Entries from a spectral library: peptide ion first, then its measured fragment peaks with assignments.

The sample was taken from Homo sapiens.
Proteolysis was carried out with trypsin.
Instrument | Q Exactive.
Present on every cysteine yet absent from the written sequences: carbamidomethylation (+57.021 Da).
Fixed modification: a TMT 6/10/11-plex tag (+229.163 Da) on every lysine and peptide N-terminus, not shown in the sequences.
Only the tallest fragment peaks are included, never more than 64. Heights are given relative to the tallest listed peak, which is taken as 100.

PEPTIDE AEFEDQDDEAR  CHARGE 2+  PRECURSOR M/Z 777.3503
'110.071','4.6'
'112.086','14.8' "imm(R-NH3)"
'113.071','4.8'
'115.086','12.2'
'116.070','15.9'
'120.080','6.0' "imm(F)"
'136.075','28.5'
'155.081','5.6'
'156.112','6.4'
'158.092','31.0' "y1-NH3"
'175.118','100.0' "y1"
'179.037','4.3'
'210.025','6.2'
'211.009','4.3'
'227.066','5.2' "internal ED-H2O"
'229.081','5.1'
'229.129','5.3' "y2-NH3"
'230.170','39.4' "cleaved tag"
'232.140','7.4'
'245.076','5.0' "internal ED"
'246.155','24.7' "y2"
'247.074','5.1'
'249.122','4.2'
'250.118','7.1'
'256.149','22.7'
'259.091','4.2'
'269.124','4.6'
'271.176','7.1'
'273.211','9.2' "a1"
'274.159','4.5'
'283.102','17.1'
'286.151','7.9'
'288.201','18.6'
'301.207','10.2' "b1"
'307.181','8.8'
'309.118','12.4'
'327.130','22.9'
'329.238','4.2'
'345.197','3.9'
'375.198','25.1' "y3"
'376.274','4.5'
'402.252','7.7' "a2"
'430.249','21.7' "b2"
'434.240','5.1'
'442.929','3.8'
'444.186','5.6'
'445.172','7.5'
'462.197','15.9'
'490.193','10.1'
'490.225','16.5' "y4"
'531.286','4.6'
'549.319','5.9' "a3"
'551.308','3.7'
'577.318','12.4' "b3"
'605.250','3.9' "y5"
'662.373','4.3'
'706.361','13.9' "b4"
'716.285','5.7' "y6-NH3"
'733.307','19.7' "y6"
'741.423','4.6'
'745.383','4.8'
'821.387','15.9' "b5"
'848.345','4.6'
'1396.565','5.3'
Reliability: almost certain

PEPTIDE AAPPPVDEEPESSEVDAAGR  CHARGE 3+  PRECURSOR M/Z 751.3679
'115.086','8.3'
'116.070','11.8'
'120.080','10.2'
'136.061','16.7'
'136.075','31.0'
'152.056','7.4'
'158.092','19.1' "y1-NH3"
'175.119','56.1' "y1"
'179.036','8.7'
'189.086','11.6'
'192.587','7.3'
'199.071','9.4'
'199.107','24.8'
'201.086','12.9'
'214.097','8.4'
'215.113','14.2' "y2-NH3"
'215.138','10.7'
'217.081','28.8'
'226.089','7.2'
'227.102','12.0'
'230.169','34.3' "cleaved tag"
'232.140','10.7' "y2"
'235.152','50.2'
'240.097','9.8'
'241.082','8.0'
'245.076','18.6'
'259.092','10.5'
'273.212','9.2' "a1"
'283.677','15.0'
'286.138','13.9' "internal VDA"
'287.086','14.8'
'288.118','11.7'
'288.203','8.3'
'299.086','8.4'
'301.207','24.0' "b1"
'303.144','7.7'
'312.154','10.0' "internal PVD"
'314.134','9.7' "internal PES"
'344.249','13.2' "a2"
'372.244','100.0' "b2"
'374.213','47.8' "y4"
'376.275','8.9'
'385.173','7.9'
'397.229','7.2'
'409.207','13.0' "internal PPVD"
'469.297','19.0' "b3"
'489.239','9.5' "y5"
'506.260','9.9' "internal PPPVD"
'562.295','9.9'
'685.348','7.4'
'693.284','11.5'
'719.376','8.7'
'747.375','10.1'
'749.318','12.5'
'762.373','9.4'
'856.339','7.4'
'891.412','33.5' "y9"
'1020.460','14.6' "y10"
'1117.509','24.6' "y11"
'1357.593','7.9' "y13-H2O"
'1433.132','8.5'
'1463.370','8.9'
'1913.354','9.3'
'2051.817','8.2'
Reliability: almost certain

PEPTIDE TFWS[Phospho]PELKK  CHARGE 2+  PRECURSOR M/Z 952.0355
'110.071','7.5'
'124.850','3.0'
'153.340','3.0'
'155.125','7.2'
'156.122','3.3'
'158.135','2.9'
'173.149','18.4'
'175.118','3.4'
'176.159','9.1'
'186.153','8.3'
'226.118','3.2'
'230.170','100.0' "cleaved tag"
'244.164','4.7'
'248.180','11.4'
'287.191','8.2'
'287.436','3.7'
'303.222','11.3' "a1"
'319.274','3.2'
'331.217','32.2' "b1"
'341.218','8.2'
'368.039','3.3'
'376.275','20.4' "y1"
'383.885','3.5'
'393.233','5.7'
'397.829','4.2'
'433.297','4.0'
'450.292','13.6' "a2"
'460.275','3.4' "b2-H2O"
'478.285','26.2' "b2"
'479.183','3.8'
'536.859','8.5' "y5++"
'543.309','4.0'
'571.374','4.4' "y6-H3PO4++"
'579.417','3.6'
'585.368','6.3'
'636.369','6.1' "a3"
'664.366','10.9' "b3"
'697.445','6.0' "internal PELK"
'724.420','6.3'
'729.391','5.7'
'733.386','25.5' "b4-H3PO4"
'733.531','10.4' "y2"
'809.379','3.7'
'825.990','4.4'
'838.519','10.3'
'846.616','9.7' "y3"
'902.975','3.0'
'903.050','39.6' "p-H3PO4++"
'912.052','14.2'
'959.479','5.7' "b6-H3PO4"
'1072.709','29.9' "y5"
'1074.640','3.8'
'1141.735','5.8' "y6-H3PO4"
'1169.732','3.7'
'1302.541','3.9'
'1421.819','5.5'
'1474.878','5.0' "y8-H3PO4"
'1647.959','7.6'
'1650.976','17.8'
'1668.978','5.6'
'1765.529','4.1'
Reliability: almost certain

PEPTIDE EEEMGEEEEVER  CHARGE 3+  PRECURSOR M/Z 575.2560
'112.087','4.5' "imm(R-NH3)"
'113.070','2.6'
'115.086','2.7'
'116.070','7.5'
'141.065','7.7'
'154.061','3.7'
'158.092','9.9' "y1-NH3"
'159.076','9.9' "internal GE-CO"
'167.081','3.9'
'170.044','7.8'
'175.119','52.7' "y1"
'183.112','4.7'
'187.071','16.1' "internal GE"
'195.076','7.0'
'201.123','8.3' "internal EV-CO"
'202.070','2.5'
'213.086','7.6'
'226.118','3.4'
'229.118','6.5' "internal EV"
'230.065','4.3'
'230.170','17.4' "cleaved tag"
'231.097','7.8' "internal EE-CO"
'232.140','5.5'
'241.081','22.5' "internal EE-H2O"
'252.097','3.2'
'259.092','15.0' "internal EE"
'269.124','9.1'
'270.108','3.0'
'286.150','3.8' "y2-H2O"
'287.134','9.6' "y2-NH3"
'304.161','19.2' "y2"
'331.217','9.7' "a1"
'340.150','2.5'
'352.113','3.7'
'359.212','24.3' "b1"
'370.124','6.6' "internal EEE-H2O"
'376.274','3.6'
'386.202','3.3' "y3-NH3"
'388.134','5.9' "internal EEE"
'403.229','25.6' "y3"
'460.259','15.9' "a2"
'488.254','59.0' "b2"
'514.261','9.9' "y4-H2O"
'532.271','22.9' "y4"
'589.302','41.5' "a3"
'599.286','6.9' "b3-H2O"
'616.292','3.5'
'617.296','100.0' "b3"
'643.303','7.5' "y5-H2O"
'661.313','26.1' "y5"
'702.332','3.7'
'720.342','9.2' "a4"
'733.343','2.7'
'748.337','20.8' "b4"
'772.344','12.1' "y6-H2O"
'777.362','3.1' "a5"
'790.356','20.5' "y6"
'805.357','29.0' "b5"
'848.371','3.3'
'906.405','10.4' "a6"
'919.398','3.1' "y7"
'934.398','10.5' "b6"
'958.409','3.1' "y8-H2O"
'976.418','12.1' "y8"
Reliability: almost certain

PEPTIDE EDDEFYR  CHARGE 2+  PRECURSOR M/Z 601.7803
'110.071','3.8'
'112.087','11.7' "imm(R-NH3)"
'113.071','3.2'
'115.086','8.5'
'116.070','14.4'
'119.049','5.3'
'120.081','69.1' "imm(F)"
'136.076','95.3' "imm(Y)"
'157.108','3.6' "y1-H2O"
'158.092','26.3' "y1-NH3"
'173.149','4.2'
'175.119','78.0' "y1"
'176.159','3.2'
'186.153','4.3'
'188.159','7.9'
'201.087','3.4'
'206.092','16.2'
'227.066','5.2' "internal DE-H2O"
'230.170','33.0' "cleaved tag"
'231.061','7.2' "internal DD"
'241.081','3.9'
'245.076','12.6' "internal DE"
'248.180','4.8'
'249.123','4.5' "internal EF-CO"
'277.118','6.0' "internal EF"
'278.149','3.7'
'283.144','12.2' "internal FY-CO"
'311.138','4.7' "internal FY"
'321.155','31.0' "y2-NH3"
'331.217','11.2' "a1"
'338.181','9.4' "y2"
'342.093','5.5' "internal DDE-H2O"
'359.212','11.7' "b1"
'360.103','13.4' "internal DDE"
'376.274','10.6'
'392.146','3.4' "internal DEF"
'402.255','4.2'
'468.224','7.2' "y3-NH3"
'473.328','3.4'
'474.239','21.9' "b2"
'485.250','21.2' "y3"
'490.318','8.0'
'491.266','3.4'
'507.173','4.2' "internal DDEF"
'517.280','9.1'
'589.266','100.0' "b3"
'596.282','4.7' "y4-H2O"
'614.292','49.9' "y4"
'614.339','3.7'
'621.358','4.2'
'690.313','32.3' "a4"
'712.297','3.5' "y5-NH3"
'718.308','82.7' "b4"
'729.319','29.5' "y5"
'837.381','27.1' "a5"
'844.345','13.7' "y6"
'865.375','17.3' "b5"
'1000.438','3.9'
'1027.395','8.8'
'1030.407','3.7'
'1044.426','17.8'
'1045.416','16.6'
'1047.435','9.3'
'1048.430','12.0'
Reliability: almost certain